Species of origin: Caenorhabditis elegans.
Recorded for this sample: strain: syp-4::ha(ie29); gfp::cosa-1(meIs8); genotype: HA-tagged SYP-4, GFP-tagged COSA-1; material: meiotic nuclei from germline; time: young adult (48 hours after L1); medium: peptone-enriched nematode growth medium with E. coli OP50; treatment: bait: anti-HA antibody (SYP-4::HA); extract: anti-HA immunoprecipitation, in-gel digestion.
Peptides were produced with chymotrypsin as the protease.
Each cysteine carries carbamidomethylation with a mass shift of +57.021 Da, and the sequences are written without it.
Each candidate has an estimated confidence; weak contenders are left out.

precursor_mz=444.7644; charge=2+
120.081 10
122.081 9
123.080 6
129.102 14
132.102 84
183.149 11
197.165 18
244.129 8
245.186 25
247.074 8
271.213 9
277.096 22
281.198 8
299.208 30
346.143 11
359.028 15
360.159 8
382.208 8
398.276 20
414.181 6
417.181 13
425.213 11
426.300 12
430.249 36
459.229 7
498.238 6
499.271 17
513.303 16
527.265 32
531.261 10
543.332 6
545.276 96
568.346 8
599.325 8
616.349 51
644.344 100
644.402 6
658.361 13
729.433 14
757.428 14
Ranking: {"KGIMDVLI": "99%"}
Mods: none
Formula: C40H73N9O11S
Calculated monoisotopic mass: 887.5150 Da
Error: -0.9 ppm
Share of listed intensity explained: 68%
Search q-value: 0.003
Peak identities: 132.102 (y1), 245.186 (y2), 247.074 (int MD), 271.213 (a3), 281.198 (b3-H2O), 299.208 (b3), 346.143 (int MDV), 360.159 (int IMD), 417.181 (int GIMD), 430.249 (b4), 459.229 (int IMDV), 527.265 (b5-H2O), 545.276 (b5), 616.349 (a6), 644.344 (b6), 729.433 (a7), 757.428 (b7)